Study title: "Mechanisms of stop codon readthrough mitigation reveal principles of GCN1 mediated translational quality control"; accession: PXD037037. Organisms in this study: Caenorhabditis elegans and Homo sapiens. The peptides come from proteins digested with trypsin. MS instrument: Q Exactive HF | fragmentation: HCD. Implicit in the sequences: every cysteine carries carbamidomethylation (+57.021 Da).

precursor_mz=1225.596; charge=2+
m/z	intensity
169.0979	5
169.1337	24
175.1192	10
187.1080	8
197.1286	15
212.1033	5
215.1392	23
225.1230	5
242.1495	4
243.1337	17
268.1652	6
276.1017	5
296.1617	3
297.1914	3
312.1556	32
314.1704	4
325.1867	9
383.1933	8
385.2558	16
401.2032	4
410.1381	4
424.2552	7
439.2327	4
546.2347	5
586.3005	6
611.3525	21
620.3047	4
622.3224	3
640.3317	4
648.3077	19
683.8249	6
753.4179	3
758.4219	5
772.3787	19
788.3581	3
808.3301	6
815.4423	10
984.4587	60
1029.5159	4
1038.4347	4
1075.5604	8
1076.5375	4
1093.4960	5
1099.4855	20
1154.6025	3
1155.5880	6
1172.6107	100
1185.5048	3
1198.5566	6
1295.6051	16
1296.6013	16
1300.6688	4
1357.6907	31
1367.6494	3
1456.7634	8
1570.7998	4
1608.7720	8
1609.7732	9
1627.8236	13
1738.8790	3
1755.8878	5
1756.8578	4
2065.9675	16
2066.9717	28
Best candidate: SVVDFM[Oxidation]QGNVGQPPYGFPEPLR
Match confidence: 99%
Lower-ranked matches: none found
Modified residues: oxidation on M6; Molecular formula: C111H164N28O33S; Bonds covered: 15 of 21; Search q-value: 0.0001; Protein match: Pyruvate carboxylase 1 (pyc-1, O17732); Stretches of unproven order: S1-V2, V3-D4, F5-M6, P14-Y15, P18-E19, P20-L21
Annotation:
1172.6107 y10
1357.6907 y12
611.3525 y5
385.2558 y3
1627.8236 y15
815.4423 y7
175.1192 y1
383.1933 b4-18
1456.7634 y13
187.1080 b2
1075.5604 y9
1155.5880 y10-17
268.1652 b3-18
1755.8878 y16
169.0979 b2-18
1093.4960 b10
758.4219 y6
276.1017 int M[Oxidation]Q
401.2032 b4
1570.7998 y14
314.1704 int VVD
410.1381 int DFM[Oxidation]
1300.6688 y11
1154.6025 y10-18